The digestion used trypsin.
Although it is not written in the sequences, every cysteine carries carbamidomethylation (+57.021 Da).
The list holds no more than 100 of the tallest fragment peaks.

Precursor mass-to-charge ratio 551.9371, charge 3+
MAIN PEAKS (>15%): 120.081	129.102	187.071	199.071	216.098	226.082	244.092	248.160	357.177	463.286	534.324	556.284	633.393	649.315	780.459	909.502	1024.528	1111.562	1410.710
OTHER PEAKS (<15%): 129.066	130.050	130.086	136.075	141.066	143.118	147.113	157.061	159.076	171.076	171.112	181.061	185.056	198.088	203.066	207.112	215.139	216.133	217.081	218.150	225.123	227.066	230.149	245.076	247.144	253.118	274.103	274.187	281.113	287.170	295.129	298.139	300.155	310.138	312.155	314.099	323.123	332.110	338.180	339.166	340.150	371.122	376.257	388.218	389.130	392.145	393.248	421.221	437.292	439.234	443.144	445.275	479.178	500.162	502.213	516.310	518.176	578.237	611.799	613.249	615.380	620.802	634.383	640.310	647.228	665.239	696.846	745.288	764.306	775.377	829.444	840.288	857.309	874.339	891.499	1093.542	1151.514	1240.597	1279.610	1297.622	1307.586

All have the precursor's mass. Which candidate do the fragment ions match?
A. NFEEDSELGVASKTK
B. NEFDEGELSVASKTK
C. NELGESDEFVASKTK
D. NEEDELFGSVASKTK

Candidate C, NELGESDEFVASKTK. The counts of b and y ions that match are 7 for A, 8 for B, 19 for C and 8 for D.

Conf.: confident
Peak assignments:
534.324,y5
244.092,b2
216.098,a2
633.393,y6
780.459,y7
1111.562,y10
120.081,F immonium
649.315,y12^2
129.102,y1-H2O
226.082,b2-H2O
1410.710,y13
463.286,y4
199.071,int ES-H2O
909.502,y8
187.071,int GE
1024.528,y9
357.177,b3
556.284,y10^2
248.160,y2
1297.622,y12
147.113,y1
171.112,int LG
159.076,int AS
185.056,int SD-H2O
376.257,y3
640.310,y12-H2O^2
516.310,y5-H2O
332.110,int ESD
891.499,y8-H2O
141.066,int AS-H2O
274.103,int GES
216.133,int SK
130.086,y1-NH3
203.066,int SD
388.218,int ASKT
230.149,y2-H2O
611.799,y11-H2O^2
300.155,int ELG
340.150,b3-NH3
479.178,int SDEF
227.066,b2-NH3
620.802,y11^2
287.170,int ASK
615.380,y6-H2O
1093.542,y10-H2O
389.130,int GESD
314.099,int ESD-H2O
1240.597,y11
247.144,int FV
245.076,int DE
874.339,b8
217.081,int ES
143.118,int LG-CO
857.309,b8-NH3
613.249,b6-NH3
445.275,y4-H2O
1279.610,y12-H2O
696.846,y13-H2O^2
392.145,int DEF
339.166,b3-H2O